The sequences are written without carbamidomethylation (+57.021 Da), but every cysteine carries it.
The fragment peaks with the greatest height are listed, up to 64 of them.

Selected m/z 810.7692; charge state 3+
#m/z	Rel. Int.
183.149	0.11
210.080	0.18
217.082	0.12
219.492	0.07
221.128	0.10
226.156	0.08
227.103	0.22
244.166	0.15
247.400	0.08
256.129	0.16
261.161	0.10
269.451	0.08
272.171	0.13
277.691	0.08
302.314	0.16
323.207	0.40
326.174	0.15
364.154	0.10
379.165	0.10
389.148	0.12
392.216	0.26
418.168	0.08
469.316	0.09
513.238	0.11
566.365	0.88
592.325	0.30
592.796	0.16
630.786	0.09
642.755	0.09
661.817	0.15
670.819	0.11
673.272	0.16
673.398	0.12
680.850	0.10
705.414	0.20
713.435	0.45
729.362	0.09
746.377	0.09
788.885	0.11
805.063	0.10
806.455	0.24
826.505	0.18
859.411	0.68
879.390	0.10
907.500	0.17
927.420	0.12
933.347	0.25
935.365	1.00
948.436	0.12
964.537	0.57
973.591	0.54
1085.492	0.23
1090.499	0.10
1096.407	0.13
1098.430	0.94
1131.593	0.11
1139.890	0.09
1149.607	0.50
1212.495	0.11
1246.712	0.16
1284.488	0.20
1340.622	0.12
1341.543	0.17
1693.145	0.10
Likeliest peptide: KPCICTVPEVSSVFIFPPKPK [almost certain, 99%]
Theoretical neutral mass: 2429.2851 Da
Precursor error: +0.3 ppm
Bond coverage: 10 of 20
Residues the ladder does not order: K1-P2, C3-V7, P8-E9, S11-V13, P18-K19, P20-K21
Peak annotations:
- y5, 566.365
- b7, 859.411
- y8, 973.591
- y6, 713.435
- PPK internal, 323.207
- b9, 1085.492
- y7, 826.505
- b10 2+, 592.796
- y11, 1246.712
- y2, 244.166
- VPE internal, 326.174
- b12-H2O, 1340.622
- y12 2+, 673.398
- b12-H2O 2+, 670.819
- y4, 469.316
- b13 2+, 729.362
- b2, 226.156

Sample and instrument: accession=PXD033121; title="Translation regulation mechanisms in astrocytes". The sample originates from Mus musculus. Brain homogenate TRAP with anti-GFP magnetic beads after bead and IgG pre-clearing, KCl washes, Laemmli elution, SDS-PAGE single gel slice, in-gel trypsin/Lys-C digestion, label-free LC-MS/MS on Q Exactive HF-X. The digest was prepared with trypsin. The spectra were recorded with HCD fragmentation.